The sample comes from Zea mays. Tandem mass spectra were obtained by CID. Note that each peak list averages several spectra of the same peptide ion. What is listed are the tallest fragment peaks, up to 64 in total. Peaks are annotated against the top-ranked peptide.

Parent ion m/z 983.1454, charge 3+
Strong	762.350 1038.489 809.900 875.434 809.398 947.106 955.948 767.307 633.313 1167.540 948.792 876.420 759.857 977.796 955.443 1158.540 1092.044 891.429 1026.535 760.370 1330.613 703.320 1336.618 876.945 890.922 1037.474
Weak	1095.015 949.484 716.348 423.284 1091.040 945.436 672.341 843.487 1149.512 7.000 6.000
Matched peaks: int PLLV at 423.284; y6 at 633.313; b12^2 at 703.320; b13^2 at 759.857; b13^2 isotope at 760.370; y7 at 762.350; b6 at 767.307; b14^2 at 809.398; b14^2 isotope at 809.900; y8 at 875.434; y15^2 at 876.945; b15^2 at 890.922; b15^2 isotope at 891.429; y24^3 at 945.436; b16^2 at 955.443; b16^2 isotope at 955.948; y18^2 at 1026.535; y9 at 1038.489; y19^2 at 1091.040; y10-18 at 1149.512; y10 at 1167.540; y11 at 1330.613
Assignment: LYGC(cam)C(cam)LEGNKPLLVYEYLENGSLDK [probable]
Chemical formula: C131H203N31O42S2
Bond coverage: 12 of 24
Residues whose order the peaks leave open: Y2-L6, G8-K10, P11-L12, N20-K25